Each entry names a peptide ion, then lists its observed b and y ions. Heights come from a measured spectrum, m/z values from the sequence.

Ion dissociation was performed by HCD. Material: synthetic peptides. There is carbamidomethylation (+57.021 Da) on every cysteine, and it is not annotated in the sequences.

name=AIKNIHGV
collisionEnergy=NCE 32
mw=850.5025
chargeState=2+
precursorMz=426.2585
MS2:
118.086 (4) y1
175.108 (13) y2
185.128 (13) b2
312.167 (70) y3
313.223 (1) b3
334.198 (33) y6++
339.208 (14) b6++
367.719 (7) b7++
390.740 (16) y7++
425.251 (13) y4
427.266 (9) b4
539.294 (35) y5
540.350 (5) b5
667.389 (100) y6
677.409 (4) b6
780.473 (5) y7

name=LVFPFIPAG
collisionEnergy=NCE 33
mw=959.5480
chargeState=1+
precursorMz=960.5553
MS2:
213.160 (96) b2
244.129 (97) y3
357.213 (12) y4
360.228 (46) b3
457.281 (100) b4
504.282 (25) y5
601.334 (42) y6
604.349 (27) b5
717.433 (14) b6
748.403 (32) y7

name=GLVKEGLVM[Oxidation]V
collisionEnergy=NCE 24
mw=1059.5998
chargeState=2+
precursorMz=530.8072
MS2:
118.086 (9) y1
171.113 (17) b2
265.122 (74) y2
270.181 (13) b3
364.190 (14) y3
398.276 (2) b4
398.750 (10) b8++
445.754 (12) y8++
472.268 (56) b9++
477.274 (2) y4
502.296 (4) y9++
527.319 (24) b5
534.296 (2) y5
584.340 (3) b6
663.338 (5) y6
697.424 (29) b7
791.433 (29) y7
796.493 (100) b8
890.502 (27) y8
943.528 (22) b9

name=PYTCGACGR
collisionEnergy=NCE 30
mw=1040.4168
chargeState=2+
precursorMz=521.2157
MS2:
175.119 (2) y1
232.140 (1) y2
261.123 (32) b2
340.634 (3) y6++
362.171 (9) b3
391.158 (5) y7++
392.171 (3) y3
463.208 (4) y4
472.689 (1) y8++
520.230 (20) y5
522.202 (3) b4
680.260 (34) y6
781.308 (100) y7
944.371 (36) y8

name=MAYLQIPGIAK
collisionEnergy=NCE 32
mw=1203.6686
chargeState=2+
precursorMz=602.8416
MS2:
147.113 (3) y1
203.085 (34) b2
218.150 (9) y2
243.158 (2) y5++
331.234 (2) y3
363.729 (1) y7++
366.148 (41) b3
388.255 (3) y4
420.271 (2) y8++
479.232 (4) b4
485.308 (100) y5
598.392 (31) y6
607.291 (3) b5
720.375 (2) b6
726.451 (34) y7
839.535 (30) y8
1002.598 (18) y9
1073.635 (8) y10

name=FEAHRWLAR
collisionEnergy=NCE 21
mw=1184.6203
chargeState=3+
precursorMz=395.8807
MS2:
277.118 (11) b2
321.161 (1) b5++
351.214 (5) y5++
359.240 (1) y3
419.743 (11) y6++
455.262 (100) y7++
519.783 (52) y8++
545.319 (2) y4

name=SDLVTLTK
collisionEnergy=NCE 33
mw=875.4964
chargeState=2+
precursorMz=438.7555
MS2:
147.113 (100) y1
203.066 (62) b2
248.160 (100) y2
316.150 (30) b3
361.245 (35) y3
462.292 (85) y4
561.361 (93) y5
674.445 (58) y6
789.472 (13) y7

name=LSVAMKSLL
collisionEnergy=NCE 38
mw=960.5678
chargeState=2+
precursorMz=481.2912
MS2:
132.102 (39) y1
201.123 (100) b2
245.186 (9) y2
300.192 (9) b3
332.218 (2) y3
371.229 (10) b4
460.313 (66) y4
591.353 (38) y5
630.364 (15) b6
662.391 (45) y6
717.396 (22) b7
761.459 (8) y7
830.480 (2) b8
848.491 (9) y8

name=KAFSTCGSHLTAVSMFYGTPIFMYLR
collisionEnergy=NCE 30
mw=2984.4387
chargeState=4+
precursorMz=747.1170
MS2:
175.119 (12) y1
200.139 (5) b2
288.203 (3) y2
451.266 (11) y3
470.260 (42) y7++
488.719 (10) b9++
520.784 (5) y8++
545.261 (6) b10++
582.307 (17) y4
595.785 (13) b11++
631.303 (21) b12++
680.838 (22) b13++
715.336 (63) b20+++
724.354 (54) b14++
729.375 (57) y5
789.874 (30) b15++
842.459 (21) y6
851.409 (4) y22+++
863.408 (49) b16++
939.512 (100) y7
944.940 (7) b17++
973.450 (10) b18++
1040.560 (6) y8
1097.581 (26) y9
1260.645 (7) y10

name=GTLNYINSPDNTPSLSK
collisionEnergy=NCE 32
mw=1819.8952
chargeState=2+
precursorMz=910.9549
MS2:
147.113 (7) y1
159.076 (5) b2
234.145 (25) y2
272.160 (4) b3
347.229 (6) y3
386.203 (14) b4
434.261 (4) y4
479.746 (3) y9++
523.262 (1) y10++
531.314 (100) y5
549.267 (24) b5
632.361 (16) y6
662.351 (5) b6
718.357 (2) y13++
746.404 (23) y7
861.431 (6) y8
863.426 (3) b8
958.484 (81) y9
1045.516 (48) y10
1159.559 (86) y11
1272.643 (43) y12
1435.706 (12) y13
1549.749 (4) y14

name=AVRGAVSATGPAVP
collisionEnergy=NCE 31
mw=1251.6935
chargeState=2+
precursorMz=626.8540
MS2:
116.071 (67) y1
215.139 (11) y2
435.743 (20) b10++
455.272 (9) b5
484.270 (69) b11++
519.788 (48) b12++
554.341 (14) b6
569.322 (10) b13++
641.373 (11) b7
712.410 (26) b8
813.458 (32) b9
870.479 (100) b10
1038.569 (84) b12
1137.637 (53) b13

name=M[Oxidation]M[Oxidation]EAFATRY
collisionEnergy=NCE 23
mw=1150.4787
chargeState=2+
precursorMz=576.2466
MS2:
182.081 (5) y1
295.078 (53) b2
338.182 (13) y2
424.121 (29) b3
439.230 (28) y3
485.710 (45) b8++
495.158 (37) b4
502.729 (7) y8++
510.267 (57) y4
642.226 (18) b5
657.336 (78) y5
713.263 (10) b6
728.373 (95) y6
814.311 (4) b7
857.415 (100) y7
970.412 (1) b8
1004.451 (11) y8